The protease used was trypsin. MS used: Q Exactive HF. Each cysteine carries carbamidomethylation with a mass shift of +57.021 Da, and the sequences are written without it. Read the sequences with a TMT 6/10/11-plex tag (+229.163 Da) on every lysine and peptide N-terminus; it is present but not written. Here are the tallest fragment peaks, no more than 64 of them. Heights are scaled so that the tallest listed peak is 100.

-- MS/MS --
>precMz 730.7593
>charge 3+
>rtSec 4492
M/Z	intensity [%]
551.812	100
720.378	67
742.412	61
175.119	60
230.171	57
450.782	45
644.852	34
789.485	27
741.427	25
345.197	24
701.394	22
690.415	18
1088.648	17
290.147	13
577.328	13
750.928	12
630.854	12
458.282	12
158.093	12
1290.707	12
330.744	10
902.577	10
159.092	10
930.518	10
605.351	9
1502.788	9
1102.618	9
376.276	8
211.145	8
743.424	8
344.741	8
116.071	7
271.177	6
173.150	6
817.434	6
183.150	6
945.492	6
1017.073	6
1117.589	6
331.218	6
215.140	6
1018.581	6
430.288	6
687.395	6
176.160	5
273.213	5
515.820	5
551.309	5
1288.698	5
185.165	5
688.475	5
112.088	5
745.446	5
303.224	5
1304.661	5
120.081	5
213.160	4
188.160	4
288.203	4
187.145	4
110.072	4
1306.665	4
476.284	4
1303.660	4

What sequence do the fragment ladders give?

Converting the precursor at m/z 730.7593 (3+) to neutral mass gives 2189.256 Da.

y-ion ladder, read starting at the C-terminus, from H2O plus a proton (19.018):
y1 175.119: +156.101 = R
y2 288.203: +113.084 = L/I
y4 476.284: +188.081 = a gap that may be G + M, or S + T (this step gives no order)
y5 577.328: +101.044 = T
y6 690.415: +113.087 = L/I
y7 789.485: +99.070 = V
y8 902.577: +113.092 = L/I
y9 1088.648: +186.071 = W
y11 1290.707: +202.059 = a gap that may be A + M, or D + S (this step gives no order)
y13 1502.788: +212.081 = a gap that may be D + P (this step gives no order)
Going from the last y ion to the whole peptide (MH+): 687.48 = a gap that may be K(+229.16) + T, after taking off the terminal +229.16 (this step gives no order)

b ions: N-terminus first, starting mass one proton (1.007):
b1 331.218: +330.211 = T with the terminal +229.16
b2 688.475: +357.257 = K(+229.16)
b 1102.618: +414.143 = residues not identified by this step
b 1288.698: +186.080 = W

These singly charged ions give only part of the sequence: TK<212.081><202.059>WLVLT<188.081>LR. L is written for L/I.

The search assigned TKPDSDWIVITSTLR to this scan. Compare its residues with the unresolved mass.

PD weighs 212.080, for the gap of 212.081.
SD weighs 202.059, for the gap of 202.059.
ST weighs 188.080, for the gap of 188.081.
The peptide's calculated mass is 2189.246 Da.

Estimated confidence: near certain
Marked peaks:
112.088  immonium R-NH3
158.093  y1-NH3
159.092  immonium W
175.119  y1
185.165  internal IV-CO
187.145  internal IT-CO
213.160  internal IV
215.140  internal IT
230.171  cleaved tag
271.177  y2-NH3
288.203  y2
303.224  a1
331.218  b1
344.741  b2++
450.782  b4++
476.284  y4
551.812  b6++
577.328  y5
644.852  b7++
688.475  b2
690.415  y6
701.394  b8++
742.412  b9-NH3++
750.928  b9++
789.485  y7
902.577  y8
930.518  y14++
1088.648  y9
1102.618  b6
1288.698  b7
1290.707  y11
1502.788  y13
Probable second peptide in the scan: DLFDPIIQDR (2+), giving y2 290.147, b2 458.282, b3 605.351, b4 720.378, y6 741.427, b5 817.434